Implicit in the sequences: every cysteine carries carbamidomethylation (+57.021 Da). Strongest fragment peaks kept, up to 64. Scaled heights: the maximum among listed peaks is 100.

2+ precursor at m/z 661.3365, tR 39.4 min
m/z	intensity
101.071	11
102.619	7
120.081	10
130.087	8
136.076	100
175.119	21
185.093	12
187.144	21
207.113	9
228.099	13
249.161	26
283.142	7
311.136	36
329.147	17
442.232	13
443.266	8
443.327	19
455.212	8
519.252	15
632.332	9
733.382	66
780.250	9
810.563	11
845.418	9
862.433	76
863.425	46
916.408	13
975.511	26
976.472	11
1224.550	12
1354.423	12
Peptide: SGTTLETLTNER 0.99
Mods: none
Theoretical neutral mass: 1320.6521 Da
Matched intensity: 39%
Cleavages seen: 6 of 11
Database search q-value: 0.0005
Protein match: Glucose-6-phosphate isomerase (pgi, A0AA87TEM5)
Location: 211-222
Observed mass: 1320.658 Da
Order taken from the database: S1-T4, T9-E11
Matched peaks: y7 862.433 | y6 733.382 | y8 975.511 | y1 175.119 | b4-H2O 329.147 | y4 519.252 | b5-H2O 442.232 | b3-H2O 228.099 | y5 632.332

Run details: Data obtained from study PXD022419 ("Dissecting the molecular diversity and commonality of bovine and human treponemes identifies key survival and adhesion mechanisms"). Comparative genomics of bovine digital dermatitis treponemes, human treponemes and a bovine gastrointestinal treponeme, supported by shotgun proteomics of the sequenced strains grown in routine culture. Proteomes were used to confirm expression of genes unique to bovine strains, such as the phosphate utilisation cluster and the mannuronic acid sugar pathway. Sample details: material: cell pellet. Enzymatic digestion was performed using trypsin. Instrument | Q Exactive.